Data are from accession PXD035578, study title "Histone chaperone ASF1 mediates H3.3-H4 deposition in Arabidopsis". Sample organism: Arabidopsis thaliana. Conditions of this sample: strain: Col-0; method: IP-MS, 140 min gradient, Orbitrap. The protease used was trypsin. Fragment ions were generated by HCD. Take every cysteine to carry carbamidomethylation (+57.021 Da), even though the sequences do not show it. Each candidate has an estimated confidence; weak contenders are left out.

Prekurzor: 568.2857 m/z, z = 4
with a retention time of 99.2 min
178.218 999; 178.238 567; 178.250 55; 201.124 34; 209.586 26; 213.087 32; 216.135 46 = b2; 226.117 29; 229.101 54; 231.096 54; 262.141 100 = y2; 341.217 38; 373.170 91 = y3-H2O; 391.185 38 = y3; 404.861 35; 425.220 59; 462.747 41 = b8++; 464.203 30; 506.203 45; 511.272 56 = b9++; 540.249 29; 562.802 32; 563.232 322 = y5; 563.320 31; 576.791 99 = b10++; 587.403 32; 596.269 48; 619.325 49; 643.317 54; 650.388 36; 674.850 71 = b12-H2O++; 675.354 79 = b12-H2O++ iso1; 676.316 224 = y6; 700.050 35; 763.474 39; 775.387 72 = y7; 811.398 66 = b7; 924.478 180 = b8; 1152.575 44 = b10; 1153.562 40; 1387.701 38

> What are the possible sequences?
* SKLTEDHIPMLTEVLGDEDK, 99%

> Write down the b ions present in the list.
b2, b7, b8, b9 and b10.

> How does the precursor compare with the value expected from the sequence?
m/z (calc) = 568.2860; error = -0.5 ppm.

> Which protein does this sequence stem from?
Nucleolar protein 56 (AT9943_LOCUS4049, A0A7G2E185), residues 1312 to 1331; number of other genes with the same peptide: 1.

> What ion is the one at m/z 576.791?
m/z 576.791 = b10++; the first 10 residues (SKLTEDHIPM), charge 2+.